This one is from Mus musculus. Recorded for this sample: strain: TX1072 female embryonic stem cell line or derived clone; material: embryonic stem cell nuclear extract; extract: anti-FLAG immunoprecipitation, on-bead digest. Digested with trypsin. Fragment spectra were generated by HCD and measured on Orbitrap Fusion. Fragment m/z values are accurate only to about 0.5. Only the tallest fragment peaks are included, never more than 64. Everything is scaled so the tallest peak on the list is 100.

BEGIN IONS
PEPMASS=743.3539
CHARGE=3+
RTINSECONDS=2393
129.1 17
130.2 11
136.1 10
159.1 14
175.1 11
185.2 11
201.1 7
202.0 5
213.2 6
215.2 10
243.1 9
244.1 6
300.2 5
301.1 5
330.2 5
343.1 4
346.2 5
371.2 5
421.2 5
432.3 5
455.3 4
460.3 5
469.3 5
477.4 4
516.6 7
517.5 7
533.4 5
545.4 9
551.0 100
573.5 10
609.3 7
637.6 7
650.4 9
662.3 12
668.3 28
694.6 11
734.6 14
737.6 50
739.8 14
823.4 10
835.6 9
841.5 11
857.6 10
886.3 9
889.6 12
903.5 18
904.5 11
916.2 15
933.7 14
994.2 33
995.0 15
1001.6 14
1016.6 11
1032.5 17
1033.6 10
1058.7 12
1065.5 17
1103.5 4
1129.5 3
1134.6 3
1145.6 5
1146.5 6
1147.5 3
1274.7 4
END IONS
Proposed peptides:
1. EPHSFQDLEIENEDLREK 0.99
Molecular formula: C95H146N26O36
Precursor mass error: +0.3 ppm
Bond coverage: 9 of 17
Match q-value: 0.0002
Protein: Uveal autoantigen with coiled-coil domains and ankyrin repeats (Uaca, Q8CGB3)
Position in protein: 297-314
Observed mass: 2227.040 Da
Labelled peaks: 737.6 prec-H2O+++, 668.3 y_16+++, 903.5 y_7, 1032.5 y_8, 129.1 y_1-H2O, 1065.5 b_9-H2O, 1001.6 y_16++, 889.6 y_14++, 841.5 b_7, 694.6 y_11++, 904.5 y_7 isotope, 823.4 b_7-H2O, 1033.6 y_8 isotope, 573.5 y_9++, 545.4 y_4, 1145.6 y_9, 346.2 b_3-H2O, 432.3 y_3, 533.4 b_9-H2O++, 421.2 b_7++, 1274.7 y_10